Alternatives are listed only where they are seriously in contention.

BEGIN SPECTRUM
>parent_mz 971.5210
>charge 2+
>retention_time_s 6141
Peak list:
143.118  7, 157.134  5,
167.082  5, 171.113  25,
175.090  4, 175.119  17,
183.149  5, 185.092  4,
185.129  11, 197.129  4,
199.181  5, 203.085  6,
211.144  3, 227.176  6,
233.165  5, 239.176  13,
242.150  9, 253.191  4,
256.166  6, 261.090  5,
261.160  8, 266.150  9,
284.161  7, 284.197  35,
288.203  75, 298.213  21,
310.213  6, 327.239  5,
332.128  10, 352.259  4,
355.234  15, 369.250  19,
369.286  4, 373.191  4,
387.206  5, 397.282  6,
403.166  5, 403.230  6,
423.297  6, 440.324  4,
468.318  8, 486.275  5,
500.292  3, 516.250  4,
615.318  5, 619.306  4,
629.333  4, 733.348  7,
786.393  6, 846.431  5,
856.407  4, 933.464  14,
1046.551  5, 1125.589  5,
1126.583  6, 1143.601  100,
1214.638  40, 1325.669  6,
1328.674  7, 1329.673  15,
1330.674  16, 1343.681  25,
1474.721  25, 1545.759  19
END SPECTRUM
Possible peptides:
1) VALLAMEAPISLNSEDIR (0.99)
Modified residues: none; Precursor neutral mass: 1941.027 Da; Order taken from the database: V1-A2, S14-E15
Peaks accounted for: [(175.119, "y1+"), (288.203, "y2+"), (403.230, "y3+"), (619.306, "y5+"), (733.348, "y6+"), (846.431, "y7+"), (933.464, "y8+"), (1046.551, "y9+"), (1143.601, "y10+"), (1214.638, "y11+"), (1343.681, "y12+"), (1474.721, "y13+"), (1545.759, "y14+"), (171.113, "b2+"), (284.197, "b3+"), (397.282, "b4+"), (468.318, "b5+"), (1125.589, "y10-H2O+"), (1126.583, "y10-NH3+"), (1325.669, "y12-H2O+"), (143.118, "a2+"), (369.286, "a4+"), (440.324, "a5+"), (157.134, "int(AL-CO)"), (175.090, "int(AM-CO)"), (183.149, "int(PI-CO)"), (185.129, "int(AL)"), (199.181, "int(LL-CO)"), (203.085, "int(AM)"), (211.144, "int(PI)"), (227.176, "int(LL)"), (261.090, "int(ME)"), (298.213, "int(ALL)"), (332.128, "int(AME)"), (369.250, "int(ALLA)"), (403.166, "int(AMEA)")]

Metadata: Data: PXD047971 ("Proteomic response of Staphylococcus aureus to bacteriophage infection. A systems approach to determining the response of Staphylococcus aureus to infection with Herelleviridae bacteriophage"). Source organism: Staphylococcus aureus. The sample: strain: SA191REV (sequence type 239); material: cells; medium: LB. The peptides come from proteins digested with trypsin. Instrument of acquisition: Q Exactive HF.